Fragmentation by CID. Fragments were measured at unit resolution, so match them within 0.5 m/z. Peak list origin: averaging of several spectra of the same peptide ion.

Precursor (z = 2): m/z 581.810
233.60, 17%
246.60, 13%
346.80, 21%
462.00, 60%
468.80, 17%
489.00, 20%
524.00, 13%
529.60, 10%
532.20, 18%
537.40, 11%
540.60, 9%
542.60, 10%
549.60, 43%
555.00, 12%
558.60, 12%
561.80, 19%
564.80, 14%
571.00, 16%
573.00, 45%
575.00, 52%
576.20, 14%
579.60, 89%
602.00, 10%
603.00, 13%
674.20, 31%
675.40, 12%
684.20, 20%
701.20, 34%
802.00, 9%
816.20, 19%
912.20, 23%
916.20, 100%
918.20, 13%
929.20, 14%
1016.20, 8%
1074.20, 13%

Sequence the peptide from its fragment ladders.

Precursor (2+) at m/z 581.810: neutral mass 1161.605 Da.

y ladder as read from the C-terminus, with water plus a proton (19.018) as the base:
y ion 462.00: +442.98 = an unassigned stretch
y ion 575.00: +113.00 = L/I
y ion 674.20: +99.20 = V
y ion 916.20: +242.00 = a gap consistent with E + L/I, or K/Q + N
From the last y ion to the intact peptide (MH+): 246.41 = a gap consistent with D + M, or F + V, or M(+15.99) + V

From a start of one proton (1.007), the b ions read from the N-terminal end:
b ion 489.00: +487.99 = an unassigned stretch
b ion 701.20: +212.20 = a gap consistent with D + P, or L/I + V
b ion 816.20: +115.00 = D
b ion 929.20: +113.00 = L/I
b ion 1016.20: +87.00 = S
Taking water and the last b ion from MH+ leaves 128.40 = K/Q

So far the sequence reads [gap 246.41][gap 242.00]VLDLS(K/Q), with masses in place of the unread parts. L is written for L/I.

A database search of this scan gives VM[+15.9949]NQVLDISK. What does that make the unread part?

The gap of 246.41 is VM[+15.9949], calculated 246.104.
The gap of 242.00 is NQ, calculated 242.102.
Peptide mass: 1161.606 Da (calculated).

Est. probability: 0.99
Matched peaks: y(4) at 462.00 | y(5) at 575.00 | y(6) at 674.20 | y(8) at 916.20 | y(9)(2+) at 532.20 | b(4) at 489.00 | b(6) at 701.20 | b(7) at 816.20 | b(8) at 929.20 | b(9) at 1016.20 | b(5)-17 at 571.00 | b(6)-17 at 684.20 | b(8)-17 at 912.20 | parent-18(2+) at 573.00